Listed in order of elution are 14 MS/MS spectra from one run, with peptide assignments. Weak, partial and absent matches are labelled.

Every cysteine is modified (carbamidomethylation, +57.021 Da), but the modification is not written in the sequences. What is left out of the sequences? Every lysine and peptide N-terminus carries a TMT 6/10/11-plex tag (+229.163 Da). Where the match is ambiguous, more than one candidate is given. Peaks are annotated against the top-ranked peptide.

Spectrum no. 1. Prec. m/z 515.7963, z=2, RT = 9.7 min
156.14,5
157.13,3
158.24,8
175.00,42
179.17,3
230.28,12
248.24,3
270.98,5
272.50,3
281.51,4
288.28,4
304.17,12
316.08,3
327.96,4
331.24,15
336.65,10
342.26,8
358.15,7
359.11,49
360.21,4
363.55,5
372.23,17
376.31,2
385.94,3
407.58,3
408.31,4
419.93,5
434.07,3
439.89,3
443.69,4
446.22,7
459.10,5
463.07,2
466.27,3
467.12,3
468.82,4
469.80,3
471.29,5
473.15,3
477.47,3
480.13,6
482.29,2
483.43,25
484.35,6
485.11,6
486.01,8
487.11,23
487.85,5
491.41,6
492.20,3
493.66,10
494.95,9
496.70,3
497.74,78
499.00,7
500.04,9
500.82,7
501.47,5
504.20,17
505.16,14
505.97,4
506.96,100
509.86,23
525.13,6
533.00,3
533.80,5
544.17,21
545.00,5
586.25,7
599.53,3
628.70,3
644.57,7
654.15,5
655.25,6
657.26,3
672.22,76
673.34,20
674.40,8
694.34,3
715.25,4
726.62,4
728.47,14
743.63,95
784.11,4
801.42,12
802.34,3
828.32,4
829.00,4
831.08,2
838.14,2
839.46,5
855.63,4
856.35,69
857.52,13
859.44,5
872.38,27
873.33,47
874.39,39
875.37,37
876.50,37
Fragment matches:
m/z 175.00: y1
m/z 331.24: a1
m/z 336.65: y6²⁺
m/z 359.11: y3 or b1
m/z 459.10: a2
m/z 487.11: b2 or y4
m/z 506.96: parent-H2O²⁺
m/z 544.17: b3 or y5
m/z 672.22: y6
m/z 673.34: y6 M+1
m/z 856.35: b6
m/z 857.52: b6 M+1
Proposed sequence: EQGQALR
Estimated probability: 50%
Lower-ranked matches: GQEQALR (confidence 30%); AENQALR (confidence 15%)

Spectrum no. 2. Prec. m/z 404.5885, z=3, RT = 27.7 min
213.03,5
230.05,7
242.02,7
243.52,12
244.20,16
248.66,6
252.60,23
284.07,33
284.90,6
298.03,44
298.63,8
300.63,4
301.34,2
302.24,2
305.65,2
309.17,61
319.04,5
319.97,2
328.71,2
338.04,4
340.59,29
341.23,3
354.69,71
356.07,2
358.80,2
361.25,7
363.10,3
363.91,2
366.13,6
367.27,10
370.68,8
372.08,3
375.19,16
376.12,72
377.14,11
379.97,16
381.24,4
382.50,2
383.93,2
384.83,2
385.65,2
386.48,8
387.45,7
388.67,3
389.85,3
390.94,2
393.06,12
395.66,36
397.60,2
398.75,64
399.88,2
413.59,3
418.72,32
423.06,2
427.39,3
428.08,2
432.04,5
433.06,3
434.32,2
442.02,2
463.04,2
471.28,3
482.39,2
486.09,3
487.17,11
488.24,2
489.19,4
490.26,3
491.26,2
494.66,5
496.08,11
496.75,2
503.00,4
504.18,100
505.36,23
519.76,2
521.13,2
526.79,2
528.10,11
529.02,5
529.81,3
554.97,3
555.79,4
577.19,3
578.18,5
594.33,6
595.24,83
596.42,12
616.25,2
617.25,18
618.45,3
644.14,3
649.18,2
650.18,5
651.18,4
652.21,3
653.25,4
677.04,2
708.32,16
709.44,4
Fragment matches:
m/z 252.60: y3²⁺
m/z 298.03: b4²⁺
m/z 309.17: y4²⁺
m/z 354.69: b5²⁺
m/z 376.12: y1
m/z 377.14: y1 M+1
m/z 398.75: parent-H2O³⁺
m/z 418.72: b7²⁺
m/z 487.17: y3-NH3
m/z 488.24: y3-NH3 M+1
m/z 504.18: y3
m/z 505.36: y3 M+1
m/z 595.24: b4
m/z 596.42: b4 M+1
m/z 617.25: y4
m/z 618.45: y4 M+1
m/z 708.32: b5
m/z 709.44: b5 M+1
Proposed sequence: GPPNIAGK
Estimated probability: 98%
Theoretical neutral mass: 1210.7440 Da | Cleavages seen: 3 of 7 | From protein: Oxygen-regulated protein 1 (Rp1, P56716) | Position in protein: 679-686 | Organism: Mus musculus | Order not fixed by the main ion series: G1-N4, A6-G7

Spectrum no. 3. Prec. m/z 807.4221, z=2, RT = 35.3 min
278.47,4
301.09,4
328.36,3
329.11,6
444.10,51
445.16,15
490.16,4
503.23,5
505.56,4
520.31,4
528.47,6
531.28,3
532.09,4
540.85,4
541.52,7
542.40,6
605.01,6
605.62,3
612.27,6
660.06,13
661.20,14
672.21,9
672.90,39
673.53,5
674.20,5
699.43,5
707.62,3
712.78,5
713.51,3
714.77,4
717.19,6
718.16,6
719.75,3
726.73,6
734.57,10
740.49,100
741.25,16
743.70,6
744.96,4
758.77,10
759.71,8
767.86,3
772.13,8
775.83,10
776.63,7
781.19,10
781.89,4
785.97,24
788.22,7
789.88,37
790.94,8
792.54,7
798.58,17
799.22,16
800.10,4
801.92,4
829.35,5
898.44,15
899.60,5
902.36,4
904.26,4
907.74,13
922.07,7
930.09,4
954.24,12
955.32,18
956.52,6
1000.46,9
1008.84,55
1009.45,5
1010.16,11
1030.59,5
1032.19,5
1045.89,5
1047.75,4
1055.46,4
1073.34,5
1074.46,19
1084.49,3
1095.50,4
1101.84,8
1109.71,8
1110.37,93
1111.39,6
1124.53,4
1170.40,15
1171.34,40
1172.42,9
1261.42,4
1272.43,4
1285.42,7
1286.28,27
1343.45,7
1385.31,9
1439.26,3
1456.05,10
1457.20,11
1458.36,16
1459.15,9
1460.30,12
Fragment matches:
m/z 301.09: a1
m/z 329.11: b1
m/z 444.10: y4 or b2
m/z 503.23: a3
m/z 531.28: b3
m/z 612.27: y6
m/z 660.06: b4
m/z 717.19: b5
m/z 798.58: parent-H2O²⁺
m/z 799.22: parent-NH3²⁺
m/z 954.24: y10
m/z 1055.46: b9-H2O
m/z 1073.34: b9
m/z 1170.40: y12 or b10
m/z 1285.42: y13
Proposed sequence: VDSEGPSTAPTAPR
Estimated probability: 90%
Theoretical neutral mass: 1612.8260 Da | Cleavages seen: 6 of 13 | From protein: Multiple myeloma tumor-associated protein 2 homolog (Mmtag2, Q99LX5) | Position in protein: 153-166 | Organism: Mus musculus | Order not fixed by the main ion series: D2-S3, P6-T8, P10-R14

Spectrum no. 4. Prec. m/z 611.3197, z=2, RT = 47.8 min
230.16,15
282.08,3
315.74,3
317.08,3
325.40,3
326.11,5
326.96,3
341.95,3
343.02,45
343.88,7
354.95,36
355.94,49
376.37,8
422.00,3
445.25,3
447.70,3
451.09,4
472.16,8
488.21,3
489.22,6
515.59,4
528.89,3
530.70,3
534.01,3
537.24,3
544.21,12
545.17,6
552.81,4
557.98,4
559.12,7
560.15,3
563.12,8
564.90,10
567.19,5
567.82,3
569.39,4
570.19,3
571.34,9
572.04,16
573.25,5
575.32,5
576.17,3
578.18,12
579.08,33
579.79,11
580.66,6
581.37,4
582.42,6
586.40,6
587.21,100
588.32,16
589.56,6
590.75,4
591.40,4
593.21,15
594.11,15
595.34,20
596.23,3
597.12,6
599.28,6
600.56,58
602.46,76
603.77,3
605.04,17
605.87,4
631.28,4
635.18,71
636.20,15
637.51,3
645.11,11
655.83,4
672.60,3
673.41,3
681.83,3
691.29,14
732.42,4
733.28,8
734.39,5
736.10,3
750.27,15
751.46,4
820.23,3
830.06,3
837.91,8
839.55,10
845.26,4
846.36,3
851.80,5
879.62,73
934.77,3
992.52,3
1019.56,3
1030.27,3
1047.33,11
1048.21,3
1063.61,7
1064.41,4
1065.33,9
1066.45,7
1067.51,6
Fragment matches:
m/z 326.11: y3-NH3
m/z 343.02: y3 or b1
m/z 472.16: y4 or b2
m/z 559.12: a3
m/z 587.21: b3
m/z 588.32: b3 M+1
m/z 602.46: parent-H2O²⁺
m/z 635.18: y5
m/z 636.20: y5 M+1
m/z 733.28: y6-NH3 or b4-NH3
m/z 750.27: y6 or b4
m/z 879.62: y7 or b5
m/z 1047.33: b7
m/z 1048.21: b7 M+1
Proposed sequence: IEDYEPAR
Estimated probability: 95%
Theoretical neutral mass: 1220.6240 Da | Cleavages seen: 2 of 7 | From protein: Cell surface hyaluronidase (Cemip2, Q5FWI3) | Position in protein: 1098-1105 | Organism: Mus musculus | Order not fixed by the main ion series: I1-D3, Y4-A7

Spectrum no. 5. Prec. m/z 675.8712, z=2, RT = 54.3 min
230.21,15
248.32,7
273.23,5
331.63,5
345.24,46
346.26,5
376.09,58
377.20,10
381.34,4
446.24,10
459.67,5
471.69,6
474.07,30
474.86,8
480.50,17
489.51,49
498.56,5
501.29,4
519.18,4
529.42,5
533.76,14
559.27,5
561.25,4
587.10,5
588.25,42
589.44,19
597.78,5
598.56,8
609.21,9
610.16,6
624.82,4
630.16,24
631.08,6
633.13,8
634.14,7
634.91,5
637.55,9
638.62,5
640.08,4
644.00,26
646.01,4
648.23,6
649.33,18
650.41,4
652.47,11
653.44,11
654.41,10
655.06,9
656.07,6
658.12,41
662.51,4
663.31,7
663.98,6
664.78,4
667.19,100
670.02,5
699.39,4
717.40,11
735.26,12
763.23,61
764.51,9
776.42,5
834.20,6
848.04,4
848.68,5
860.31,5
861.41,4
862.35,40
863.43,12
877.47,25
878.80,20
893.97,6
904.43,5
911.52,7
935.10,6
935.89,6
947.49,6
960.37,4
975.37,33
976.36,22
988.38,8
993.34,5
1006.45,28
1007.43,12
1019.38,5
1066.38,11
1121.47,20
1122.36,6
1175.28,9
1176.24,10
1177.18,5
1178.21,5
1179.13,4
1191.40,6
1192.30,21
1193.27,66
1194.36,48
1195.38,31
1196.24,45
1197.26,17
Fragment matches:
m/z 345.24: b1
m/z 376.09: y1
m/z 377.20: y1 M+1
m/z 446.24: a2
m/z 474.07: b2
m/z 489.51: y2
m/z 588.25: y3
m/z 589.44: y3 M+1
m/z 667.19: parent-H2O²⁺
m/z 699.39: y4-H2O
m/z 717.40: y4
m/z 735.26: a4
m/z 763.23: b4
m/z 860.31: y5-NH3
m/z 862.35: b5
m/z 863.43: b5 M+1
m/z 877.47: y5
m/z 975.37: b6
m/z 976.36: b6 M+1
m/z 988.38: y6-H2O
m/z 1006.45: y6
m/z 1007.43: y6 M+1
Proposed sequence: DECEVLK
Estimated probability: 99%
Theoretical neutral mass: 1349.7266 Da | Cleavages seen: 6 of 6 | From protein: AP-3 complex subunit delta-1 (Ap3d1, O54774) | Position in protein: 896-902 | Organism: Mus musculus | Order not fixed by the main ion series: none

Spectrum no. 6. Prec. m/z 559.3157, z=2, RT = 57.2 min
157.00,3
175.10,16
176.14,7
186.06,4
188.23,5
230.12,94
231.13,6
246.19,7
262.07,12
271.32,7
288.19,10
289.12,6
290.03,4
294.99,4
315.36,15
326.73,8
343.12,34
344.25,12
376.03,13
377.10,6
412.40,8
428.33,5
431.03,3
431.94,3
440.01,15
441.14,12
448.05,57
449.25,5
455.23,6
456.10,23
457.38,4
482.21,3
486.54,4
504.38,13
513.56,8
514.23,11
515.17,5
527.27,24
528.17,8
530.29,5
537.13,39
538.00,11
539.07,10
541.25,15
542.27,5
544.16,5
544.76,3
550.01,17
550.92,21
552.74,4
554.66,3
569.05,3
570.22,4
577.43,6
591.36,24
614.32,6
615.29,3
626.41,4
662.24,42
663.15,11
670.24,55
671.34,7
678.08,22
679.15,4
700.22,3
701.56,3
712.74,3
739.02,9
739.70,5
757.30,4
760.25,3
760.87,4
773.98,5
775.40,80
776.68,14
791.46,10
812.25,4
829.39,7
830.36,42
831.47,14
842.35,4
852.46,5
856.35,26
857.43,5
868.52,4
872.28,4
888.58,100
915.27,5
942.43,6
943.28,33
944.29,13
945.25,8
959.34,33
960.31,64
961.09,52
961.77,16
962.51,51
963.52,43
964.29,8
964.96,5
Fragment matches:
m/z 157.00: y1-H2O
m/z 175.10: y1
m/z 288.19: y2
m/z 431.03: y3-NH3
m/z 440.01: b2
m/z 448.05: y3
m/z 541.25: b3
m/z 542.27: b3 M+1
m/z 550.01: parent-H2O²⁺
m/z 670.24: b4
m/z 671.34: b4 M+1
m/z 678.08: y5
m/z 679.15: y5 M+1
m/z 791.46: y6
m/z 812.25: b5-H2O
m/z 830.36: b5
m/z 831.47: b5 M+1
m/z 943.28: b6
m/z 944.29: b6 M+1
Proposed sequence: PLTECIR
Estimated probability: 65%

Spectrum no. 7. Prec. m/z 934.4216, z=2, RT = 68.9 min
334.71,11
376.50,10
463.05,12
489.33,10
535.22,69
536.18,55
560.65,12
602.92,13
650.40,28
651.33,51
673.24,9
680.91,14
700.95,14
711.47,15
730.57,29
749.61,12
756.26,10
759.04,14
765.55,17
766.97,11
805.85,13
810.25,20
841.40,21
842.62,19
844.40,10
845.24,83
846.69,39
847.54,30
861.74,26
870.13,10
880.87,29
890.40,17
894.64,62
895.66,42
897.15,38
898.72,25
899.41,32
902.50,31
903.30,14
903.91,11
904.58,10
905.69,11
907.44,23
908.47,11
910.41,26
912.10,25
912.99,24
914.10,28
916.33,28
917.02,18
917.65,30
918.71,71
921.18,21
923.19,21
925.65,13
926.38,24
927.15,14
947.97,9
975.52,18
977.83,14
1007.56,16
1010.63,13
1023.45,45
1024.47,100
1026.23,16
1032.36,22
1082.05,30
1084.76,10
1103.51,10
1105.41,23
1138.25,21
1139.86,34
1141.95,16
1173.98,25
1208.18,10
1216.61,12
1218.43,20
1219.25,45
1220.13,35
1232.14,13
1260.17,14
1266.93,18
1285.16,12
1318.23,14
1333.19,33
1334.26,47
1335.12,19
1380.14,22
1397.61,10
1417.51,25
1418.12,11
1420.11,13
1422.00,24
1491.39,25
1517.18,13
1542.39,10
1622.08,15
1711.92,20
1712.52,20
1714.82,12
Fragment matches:
m/z 489.33: b2
m/z 535.22: y4
m/z 650.40: y5
m/z 730.57: b4
m/z 845.24: b5
m/z 894.64: y7
m/z 895.66: y7 M+1
m/z 925.65: parent-H2O²⁺
m/z 1023.45: y8
m/z 1103.51: b7
m/z 1138.25: y9
m/z 1218.43: b8
Proposed sequence: MQLQDEEDDSLCR
Estimated probability: 99%
Theoretical neutral mass: 1866.8291 Da | Cleavages seen: 7 of 12 | From protein: E3 ubiquitin-protein ligase RNF34 (Rnf34, Q99KR6) | Position in protein: 318-330 | Organism: Mus musculus | Order not fixed by the main ion series: M1-Q2, L3-Q4, S10-R13

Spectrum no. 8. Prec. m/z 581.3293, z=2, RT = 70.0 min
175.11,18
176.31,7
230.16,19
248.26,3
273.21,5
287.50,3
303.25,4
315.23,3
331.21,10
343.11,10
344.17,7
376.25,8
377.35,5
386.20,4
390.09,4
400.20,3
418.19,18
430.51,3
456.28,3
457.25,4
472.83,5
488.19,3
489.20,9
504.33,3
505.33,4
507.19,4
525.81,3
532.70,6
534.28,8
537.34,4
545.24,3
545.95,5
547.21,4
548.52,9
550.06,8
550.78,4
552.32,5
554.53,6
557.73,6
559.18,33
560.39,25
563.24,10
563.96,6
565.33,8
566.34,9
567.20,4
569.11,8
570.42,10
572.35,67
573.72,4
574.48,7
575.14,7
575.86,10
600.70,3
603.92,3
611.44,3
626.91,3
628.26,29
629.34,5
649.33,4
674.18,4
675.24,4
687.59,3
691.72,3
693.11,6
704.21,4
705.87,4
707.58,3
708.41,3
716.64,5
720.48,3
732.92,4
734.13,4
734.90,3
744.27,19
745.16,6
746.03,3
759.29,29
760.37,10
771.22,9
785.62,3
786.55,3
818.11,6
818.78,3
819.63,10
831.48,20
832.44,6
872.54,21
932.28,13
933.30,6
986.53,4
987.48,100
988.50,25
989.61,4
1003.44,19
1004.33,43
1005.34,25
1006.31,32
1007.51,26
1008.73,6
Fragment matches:
m/z 175.11: y1
m/z 303.25: a1
m/z 331.21: b1
m/z 386.20: y3-NH3
m/z 400.20: b2-H2O
m/z 418.19: b2
m/z 534.28: y4
m/z 572.35: parent-H2O²⁺
m/z 628.26: b4
m/z 744.27: y6
m/z 745.16: y6 M+1
m/z 759.29: b5
m/z 760.37: b5 M+1
m/z 831.48: y7
m/z 832.44: y7 M+1
m/z 872.54: b6
m/z 987.48: b7
m/z 988.50: b7 M+1
Proposed sequence: TSPLMLDR
Estimated probability: 95%
Theoretical neutral mass: 1160.6426 Da | Cleavages seen: 6 of 7 | From protein: Serine/arginine repetitive matrix protein 2 (Srrm2, Q8BTI8) | Position in protein: 2350-2357 | Organism: Mus musculus | Order not fixed by the main ion series: P3-L4

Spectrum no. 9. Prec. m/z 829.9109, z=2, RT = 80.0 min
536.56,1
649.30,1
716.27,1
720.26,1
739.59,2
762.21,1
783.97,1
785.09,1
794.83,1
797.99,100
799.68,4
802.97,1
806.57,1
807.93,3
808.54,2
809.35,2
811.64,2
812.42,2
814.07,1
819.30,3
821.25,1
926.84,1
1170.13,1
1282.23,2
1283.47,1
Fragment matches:
m/z 809.35: b4-NH3
Proposed sequence: M(ox)CCELALCK
Estimated probability: 90%
Theoretical neutral mass: 1657.8066 Da | Cleavages seen: 0 of 8 | Order not fixed by the main ion series: M1-K9

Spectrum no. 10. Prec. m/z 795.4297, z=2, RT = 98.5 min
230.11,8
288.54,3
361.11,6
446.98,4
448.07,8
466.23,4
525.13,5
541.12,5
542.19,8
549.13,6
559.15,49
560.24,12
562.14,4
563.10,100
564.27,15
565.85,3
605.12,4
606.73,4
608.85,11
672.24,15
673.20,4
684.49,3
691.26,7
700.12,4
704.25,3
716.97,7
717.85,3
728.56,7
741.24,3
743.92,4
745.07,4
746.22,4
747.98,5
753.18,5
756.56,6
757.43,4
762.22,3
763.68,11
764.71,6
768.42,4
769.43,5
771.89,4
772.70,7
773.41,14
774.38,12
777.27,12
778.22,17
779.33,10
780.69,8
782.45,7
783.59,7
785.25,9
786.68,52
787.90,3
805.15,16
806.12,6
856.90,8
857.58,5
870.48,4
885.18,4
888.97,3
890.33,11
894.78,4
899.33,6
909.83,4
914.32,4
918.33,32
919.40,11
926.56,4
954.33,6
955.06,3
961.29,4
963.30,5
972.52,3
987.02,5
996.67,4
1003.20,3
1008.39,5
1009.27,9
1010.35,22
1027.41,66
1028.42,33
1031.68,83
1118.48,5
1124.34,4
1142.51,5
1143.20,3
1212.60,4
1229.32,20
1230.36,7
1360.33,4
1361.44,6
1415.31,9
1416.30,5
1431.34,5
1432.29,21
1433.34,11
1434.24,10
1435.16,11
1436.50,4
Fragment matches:
m/z 361.11: b1
m/z 448.07: b2
m/z 541.12: y5-H2O
m/z 542.19: y5-NH3
m/z 559.15: y5
m/z 560.24: y5 M+1
m/z 563.10: b3
m/z 564.27: b3 M+1
m/z 672.24: y6
m/z 691.26: b4
m/z 777.27: a5
m/z 785.25: y7
m/z 786.68: parent-H2O²⁺
m/z 805.15: b5
m/z 806.12: b5 M+1
m/z 890.33: a6
m/z 899.33: y8
m/z 918.33: b6
m/z 919.40: b6 M+1
m/z 1010.35: y9-NH3
m/z 1027.41: y9
m/z 1028.42: y9 M+1
m/z 1142.51: y10
m/z 1229.32: y11
m/z 1230.36: y11 M+1
Proposed sequence: MSDQNIIPSVTR
Estimated probability: 99%
Theoretical neutral mass: 1588.8446 Da | Cleavages seen: 7 of 11 | From protein: GRB10-interacting GYF protein 2 (Gigyf2, Q6Y7W8) | Position in protein: 671-682 | Organism: Mus musculus | Order not fixed by the main ion series: P8-R12

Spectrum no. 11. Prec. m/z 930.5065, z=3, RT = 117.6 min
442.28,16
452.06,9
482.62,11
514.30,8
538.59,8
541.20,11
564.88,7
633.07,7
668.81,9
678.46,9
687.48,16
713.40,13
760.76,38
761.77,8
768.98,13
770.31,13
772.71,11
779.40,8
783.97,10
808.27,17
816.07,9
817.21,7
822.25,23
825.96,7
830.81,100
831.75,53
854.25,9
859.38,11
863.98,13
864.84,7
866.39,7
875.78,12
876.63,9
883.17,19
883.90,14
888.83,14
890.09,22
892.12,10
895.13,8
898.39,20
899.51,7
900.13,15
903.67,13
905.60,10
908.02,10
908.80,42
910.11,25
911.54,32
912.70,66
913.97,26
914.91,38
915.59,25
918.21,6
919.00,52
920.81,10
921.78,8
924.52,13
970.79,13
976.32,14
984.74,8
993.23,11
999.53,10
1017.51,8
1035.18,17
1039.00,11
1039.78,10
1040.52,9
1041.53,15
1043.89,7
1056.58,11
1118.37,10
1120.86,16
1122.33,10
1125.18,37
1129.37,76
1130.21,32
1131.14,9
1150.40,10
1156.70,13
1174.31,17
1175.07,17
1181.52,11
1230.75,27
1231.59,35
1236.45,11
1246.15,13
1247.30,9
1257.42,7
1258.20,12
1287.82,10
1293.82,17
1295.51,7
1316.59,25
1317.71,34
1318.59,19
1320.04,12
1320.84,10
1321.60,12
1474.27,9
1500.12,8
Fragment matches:
m/z 442.28: b2
m/z 678.46: y5
m/z 713.40: b5
m/z 772.71: y12²⁺
m/z 830.81: b12²⁺
m/z 908.80: y15²⁺
m/z 919.00: b14-H2O²⁺
m/z 1039.00: y17²⁺
m/z 1056.58: b17²⁺
m/z 1125.18: y19²⁺
m/z 1129.37: y10
m/z 1130.21: y10 M+1
m/z 1231.59: y21²⁺
Proposed sequence: VLVATCTSANGKPPSAVSWETR
Estimated probability: 90%
Theoretical neutral mass: 2788.4947 Da | Cleavages seen: 8 of 21 | From protein: Nectin-1 (Nectin1, Q9JKF6) | Position in protein: 167-188 | Organism: Mus musculus | Order not fixed by the main ion series: A4-T5, C6-T7, S8-N10, G11-K12, P13-V17, S18-R22

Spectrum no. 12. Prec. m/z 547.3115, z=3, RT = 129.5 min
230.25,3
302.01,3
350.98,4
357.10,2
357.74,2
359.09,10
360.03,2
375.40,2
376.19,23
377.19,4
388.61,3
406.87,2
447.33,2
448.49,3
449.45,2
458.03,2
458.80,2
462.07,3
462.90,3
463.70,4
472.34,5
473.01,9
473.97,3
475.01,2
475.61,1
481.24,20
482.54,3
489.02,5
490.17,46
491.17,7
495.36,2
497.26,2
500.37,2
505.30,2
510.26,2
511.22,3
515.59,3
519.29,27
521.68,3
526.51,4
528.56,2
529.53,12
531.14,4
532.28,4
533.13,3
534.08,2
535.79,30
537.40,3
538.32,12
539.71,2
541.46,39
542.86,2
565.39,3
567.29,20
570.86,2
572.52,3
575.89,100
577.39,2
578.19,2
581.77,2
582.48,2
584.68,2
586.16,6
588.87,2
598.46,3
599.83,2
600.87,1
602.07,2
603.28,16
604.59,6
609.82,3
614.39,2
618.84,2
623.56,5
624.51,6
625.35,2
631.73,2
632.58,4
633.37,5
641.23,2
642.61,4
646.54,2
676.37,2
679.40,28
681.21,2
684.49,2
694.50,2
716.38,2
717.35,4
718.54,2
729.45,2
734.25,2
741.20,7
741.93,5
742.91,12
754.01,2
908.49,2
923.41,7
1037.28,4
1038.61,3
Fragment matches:
m/z 359.09: y1-NH3 or y4²⁺
m/z 376.19: y1
m/z 377.19: y1 M+1
m/z 481.24: y6²⁺
m/z 490.17: y2
m/z 491.17: y2 M+1
m/z 519.29: b7²⁺
m/z 532.28: b3
m/z 541.46: parent-H2O³⁺
m/z 567.29: b8-H2O²⁺ or b8-NH3²⁺
m/z 575.89: b8²⁺
m/z 603.28: y3
m/z 679.40: b4
m/z 717.35: y4
m/z 718.54: y4 M+1
m/z 923.41: b6
Proposed sequence: QSSFPFNLNK
Estimated probability: 99%
Theoretical neutral mass: 1638.9135 Da | Cleavages seen: 6 of 9 | From protein: Serine/threonine-protein phosphatase 2A 56 kDa regulatory subunit (Ppp2r5d, Q7TNL5) | Position in protein: 80-89 | Organism: Mus musculus | Order not fixed by the main ion series: Q1-S3, P5-F6

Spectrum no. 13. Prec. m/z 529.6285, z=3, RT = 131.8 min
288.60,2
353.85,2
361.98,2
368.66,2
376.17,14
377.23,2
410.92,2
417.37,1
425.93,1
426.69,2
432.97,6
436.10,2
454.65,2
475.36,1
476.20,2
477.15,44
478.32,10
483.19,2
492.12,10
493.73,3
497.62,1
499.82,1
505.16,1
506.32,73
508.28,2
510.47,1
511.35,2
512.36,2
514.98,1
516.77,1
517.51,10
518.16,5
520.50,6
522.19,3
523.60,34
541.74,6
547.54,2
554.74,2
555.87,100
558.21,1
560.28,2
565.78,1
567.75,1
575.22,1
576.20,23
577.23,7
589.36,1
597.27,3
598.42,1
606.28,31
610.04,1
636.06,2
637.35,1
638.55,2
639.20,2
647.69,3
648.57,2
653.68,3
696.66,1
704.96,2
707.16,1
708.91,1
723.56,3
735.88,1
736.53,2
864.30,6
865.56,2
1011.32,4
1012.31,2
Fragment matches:
m/z 288.60: y3²⁺
m/z 368.66: b4²⁺
m/z 376.17: y1
m/z 377.23: y1 M+1
m/z 477.15: y2
m/z 478.32: y2 M+1
m/z 506.32: b6²⁺
m/z 523.60: parent-H2O³⁺
m/z 555.87: b7²⁺
m/z 576.20: y3
m/z 577.23: y3 M+1
m/z 597.27: b8-H2O²⁺
m/z 606.28: b8²⁺
m/z 864.30: b5
m/z 1011.32: b6
m/z 1012.31: b6 M+1
Proposed sequence: DMLM(ox)QFVTK
Estimated probability: 75%
Lower-ranked matches: DM(ox)LMQFVTK (confidence 20%)

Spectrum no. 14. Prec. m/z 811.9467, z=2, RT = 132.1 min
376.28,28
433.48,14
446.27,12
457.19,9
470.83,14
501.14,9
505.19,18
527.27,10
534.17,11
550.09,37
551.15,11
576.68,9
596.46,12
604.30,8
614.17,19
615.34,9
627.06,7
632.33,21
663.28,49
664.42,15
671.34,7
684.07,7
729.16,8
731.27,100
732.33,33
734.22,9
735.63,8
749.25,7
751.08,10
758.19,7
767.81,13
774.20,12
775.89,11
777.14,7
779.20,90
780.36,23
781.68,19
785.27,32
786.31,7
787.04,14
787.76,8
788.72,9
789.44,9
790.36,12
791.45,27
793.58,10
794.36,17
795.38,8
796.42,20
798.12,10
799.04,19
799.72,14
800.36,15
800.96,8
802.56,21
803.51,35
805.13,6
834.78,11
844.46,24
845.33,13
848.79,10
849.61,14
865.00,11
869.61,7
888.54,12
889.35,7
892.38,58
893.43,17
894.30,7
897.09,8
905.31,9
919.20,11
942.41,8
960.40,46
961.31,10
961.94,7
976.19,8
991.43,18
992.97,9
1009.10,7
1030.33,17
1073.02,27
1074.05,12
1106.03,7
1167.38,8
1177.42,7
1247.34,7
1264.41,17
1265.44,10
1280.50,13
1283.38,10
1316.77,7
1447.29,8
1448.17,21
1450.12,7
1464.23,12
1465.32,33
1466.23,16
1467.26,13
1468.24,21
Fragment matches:
m/z 376.28: y1
m/z 446.27: b2
m/z 505.19: y2
m/z 604.30: a3
m/z 614.17: b3-H2O
m/z 615.34: b3-H2O M+1
m/z 632.33: b3
m/z 731.27: y4
m/z 732.33: y4 M+1
m/z 779.20: b4
m/z 780.36: b4 M+1
m/z 844.46: y5
m/z 845.33: y5 M+1
m/z 892.38: b5
m/z 893.43: b5 M+1
m/z 991.43: y6
m/z 1177.42: y7
Proposed sequence: ESWFLPEEK
Estimated probability: 99%
Theoretical neutral mass: 1621.8758 Da | Cleavages seen: 6 of 8 | From protein: G-protein coupled receptor-associated sorting protein 1 (Gprasp1, Q5U4C1) | Position in protein: 352-360 | Organism: Mus musculus | Order not fixed by the main ion series: E1-S2, P6-E7

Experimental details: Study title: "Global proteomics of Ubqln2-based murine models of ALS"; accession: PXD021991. Species listed for the study: Homo sapiens and Mus musculus. Sample details: material: hippocampus; tmt channels: Ubqln2 knockout and wild type littermates mixed; method: TMT10-plex SPS-MS3, Orbitrap Fusion; fraction: 6. Digestion was done with trypsin. Fragmentation mode: CID. Fragment m/z values are accurate only to about 0.5.